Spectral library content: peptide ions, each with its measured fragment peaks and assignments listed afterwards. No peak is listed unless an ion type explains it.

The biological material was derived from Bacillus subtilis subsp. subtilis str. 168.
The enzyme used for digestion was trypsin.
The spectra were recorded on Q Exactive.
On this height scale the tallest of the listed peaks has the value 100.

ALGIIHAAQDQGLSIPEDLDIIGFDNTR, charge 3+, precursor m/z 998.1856
101.071  5.97 = immonium Q
110.072  1.94 = immonium H
120.082  1.97 = immonium F
157.134  7.57 = a2
173.129  1.97 = int LS-28
175.120  4.90 = y1
183.114  2.87 = int LS-18
185.128  4.75 = b2
199.108  4.08 = int PE-28
201.124  2.76 = int LS
227.103  5.41 = int PE
242.150  4.19 = b3
244.095  2.15 = int QD
276.168  1.81 = y2
327.240  2.79 = a4
342.130  11.47 = int PED
355.235  2.70 = b4
390.209  10.36 = y3
427.220  2.27 = int SIPE
455.214  4.41 = int IPED
505.233  4.17 = y4
570.243  18.07 = int PEDLD
605.375  1.91 = b6
652.306  5.23 = y5
676.416  3.67 = b7
683.328  4.97 = int PEDLDI
709.327  27.73 = y6
747.457  5.40 = b8
822.412  21.37 = y7
875.510  5.51 = b9
935.500  15.30 = y8
990.539  4.30 = b10
1050.522  9.99 = y9
1118.598  9.63 = b11
1157.595  3.59 = b12-18
1163.600  7.89 = y10
1175.620  22.00 = b12
1278.632  5.64 = y11
1357.722  24.87 = b14-18
1375.728  6.78 = b14
1407.668  1.83 = y12
1470.799  6.23 = b15-18
1471.814  7.18 = b15-18 13C
1488.832  9.72 = b15
1504.728  100.00 = y13
Assignment confidence: 99%

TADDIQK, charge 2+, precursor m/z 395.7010
101.072  17.94 = immonium Q
129.103  48.12 = y1-18
130.087  16.81 = y1-17
145.097  100.00 = a2
147.113  30.59 = y1
155.082  4.66 = b2-18
173.093  26.64 = b2
257.162  9.06 = y2-18
258.145  21.28 = y2-17
275.173  12.98 = y2
302.099  7.50 = int ADD
344.146  6.49 = int DDI
388.255  8.89 = y3
415.185  3.34 = int ADDI
503.283  6.82 = y4
601.283  2.32 = y5-17
618.312  38.50 = y5
689.351  20.57 = y6
Assignment confidence: 99%

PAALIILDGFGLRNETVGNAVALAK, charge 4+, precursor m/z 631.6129
102.055  9.57 = immonium E
120.081  93.34 = immonium F
129.102  39.59 = y1-18
130.087  21.36 = y1-17
141.103  12.77 = a2
143.118  28.07 = int GL-28
147.113  45.72 = y1
169.098  19.66 = b2
171.113  21.75 = int GL
185.129  7.61 = int AL
201.124  18.24 = y2-17
218.149  22.30 = y2
229.119  20.91 = int LD
240.135  52.98 = b3
325.224  19.48 = a4
331.234  8.29 = y3
353.219  78.95 = b4
402.272  20.15 = y4
438.312  15.29 = a5
466.304  100.00 = b5
501.342  20.59 = y5
579.388  64.61 = b6
743.443  56.09 = y8
1512.847  45.03 = y15
1831.974  38.89 = y18
Assignment confidence: 99%

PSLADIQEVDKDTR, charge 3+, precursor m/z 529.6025
101.071  13.76 = immonium Q
102.055  13.18 = immonium E
157.097  33.39 = a2
167.082  17.19 = b2-18
175.119  32.28 = y1
185.092  30.62 = b2
276.167  100.00 = y2
280.166  9.18 = b3-18
300.155  9.73 = int LAD
519.292  9.58 = y4
634.316  15.18 = y5
645.326  11.48 = y11^2
862.428  16.16 = y7
990.487  17.75 = y8
Assignment confidence: 99%

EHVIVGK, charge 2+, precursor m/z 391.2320
110.072  53.68 = immonium H
129.103  100.00 = y1-18
130.087  49.16 = y1-17
147.113  60.56 = y1
186.124  19.35 = y2-18
204.135  71.24 = y2
249.099  71.07 = b2-18
267.109  48.78 = b2
303.203  40.06 = y3
348.168  33.21 = b3-18
366.173  9.51 = b3
416.286  13.96 = y4
461.252  12.55 = b4-18
515.358  18.28 = y5
652.418  22.10 = y6
Assignment confidence: 99%